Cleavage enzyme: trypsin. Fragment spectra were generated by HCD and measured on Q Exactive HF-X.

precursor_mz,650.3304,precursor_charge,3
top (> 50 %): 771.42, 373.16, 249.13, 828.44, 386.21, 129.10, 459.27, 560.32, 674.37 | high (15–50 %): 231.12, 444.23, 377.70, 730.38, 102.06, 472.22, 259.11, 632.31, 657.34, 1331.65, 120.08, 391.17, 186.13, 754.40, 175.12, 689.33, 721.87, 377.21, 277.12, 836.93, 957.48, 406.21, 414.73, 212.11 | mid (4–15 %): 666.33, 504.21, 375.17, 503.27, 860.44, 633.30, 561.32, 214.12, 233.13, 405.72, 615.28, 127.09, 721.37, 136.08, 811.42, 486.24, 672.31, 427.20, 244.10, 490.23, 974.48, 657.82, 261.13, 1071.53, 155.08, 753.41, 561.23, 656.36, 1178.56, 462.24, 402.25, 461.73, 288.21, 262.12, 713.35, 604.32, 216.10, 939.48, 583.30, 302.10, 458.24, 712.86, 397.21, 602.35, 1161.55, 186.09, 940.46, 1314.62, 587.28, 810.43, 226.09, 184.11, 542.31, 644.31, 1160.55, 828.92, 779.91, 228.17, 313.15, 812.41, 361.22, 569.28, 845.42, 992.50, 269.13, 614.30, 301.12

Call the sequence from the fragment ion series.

Precursor m/z 650.3304 at 3+ works out to 1947.969 Da neutral mass.

y series, C-terminal residue first, counted from water plus a proton (19.018):
y1 175.12: +156.10 = R
y2 288.21: +113.09 = L/I
y3 402.25: +114.04 = N
y4 459.27: +57.02 = G
y5 560.32: +101.05 = T
y6 674.37: +114.05 = N
y7 771.42: +97.05 = P
y8 828.44: +57.02 = G
y9 957.48: +129.04 = E
y10 1071.53: +114.05 = N
y12 1331.65: +260.12 = a gap that could be L/I + M(+15.99), or P + Y
Step from the final y ion to the whole peptide (MH+): 617.33 = a stretch that the mass alone does not identify

From the N-terminus, the b series, with one proton (1.007) as its origin:
b2 277.12: +276.11 = a gap that could be E + F
b3 391.17: +114.05 = N
b4 490.23: +99.06 = V
b(n) 992.50: +502.27 = a stretch that the mass alone does not identify
b(n) 1178.56: +186.06 = a gap that could be W, or A + D, or E + G

Given the precursor mass, the b ion at 490.23 and the y ion at 1331.65 break bonds that are 128.10 apart: K

Sequence with mass gaps: [276.11 Da]NVK[260.12 Da]NEGPNTGNLR. I and L are not distinguished.

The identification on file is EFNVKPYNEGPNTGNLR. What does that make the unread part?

276.11: EF, 276.111 by calculation
260.12: PY, 260.116 by calculation
Whole peptide: calculated 1947.944 Da, measured 1947.969.

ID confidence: 99%
Peaks accounted for:
m/z 175.12: y1
m/z 288.21: y2
m/z 402.25: y3
m/z 459.27: y4
m/z 560.32: y5
m/z 674.37: y6
m/z 771.42: y7
m/z 386.21: y7(2+)
m/z 828.44: y8
m/z 414.73: y8(2+)
m/z 957.48: y9
m/z 1071.53: y10
m/z 1331.65: y12
m/z 666.33: y12(2+)
m/z 730.38: y13(2+)
m/z 779.91: y14(2+)
m/z 836.93: y15(2+)
m/z 277.12: b2
m/z 391.17: b3
m/z 490.23: b4
m/z 992.50: b8
m/z 1178.56: b10
m/z 542.31: y5-H2O
m/z 656.36: y6-H2O
m/z 657.34: y6-NH3
m/z 753.41: y7-H2O
m/z 754.40: y7-NH3
m/z 377.21: y7-H2O(2+)
m/z 377.70: y7-NH3(2+)
m/z 810.43: y8-H2O
m/z 811.42: y8-NH3
m/z 405.72: y8-H2O(2+)
m/z 406.21: y8-NH3(2+)
m/z 939.48: y9-H2O
m/z 940.46: y9-NH3
m/z 1314.62: y12-NH3
m/z 657.82: y12-NH3(2+)
m/z 721.37: y13-H2O(2+)
m/z 721.87: y13-NH3(2+)
m/z 259.11: b2-H2O
m/z 373.16: b3-H2O
m/z 472.22: b4-H2O
m/z 860.44: b7-H2O
m/z 974.48: b8-H2O
m/z 1160.55: b10-H2O
m/z 102.06: a1
m/z 249.13: a2
m/z 462.24: a4
m/z 127.09: internal GP-CO
m/z 155.08: internal GP
m/z 184.11: internal PN-CO
m/z 186.13: internal NV-CO
m/z 212.11: internal PN
m/z 214.12: internal NV
m/z 216.10: internal NT
m/z 226.09: internal NE-H2O
m/z 228.17: internal VK
m/z 233.13: internal PY-CO
m/z 244.10: internal NE
m/z 261.13: internal PY
m/z 262.12: internal FN
m/z 269.13: internal GPN
m/z 301.12: internal NEG
m/z 313.15: internal PNT
m/z 375.17: internal PYN
m/z 503.27: internal KPYN
m/z 120.08: immonium F
m/z 136.08: immonium Y
m/z 1161.55: b10-H2O iso1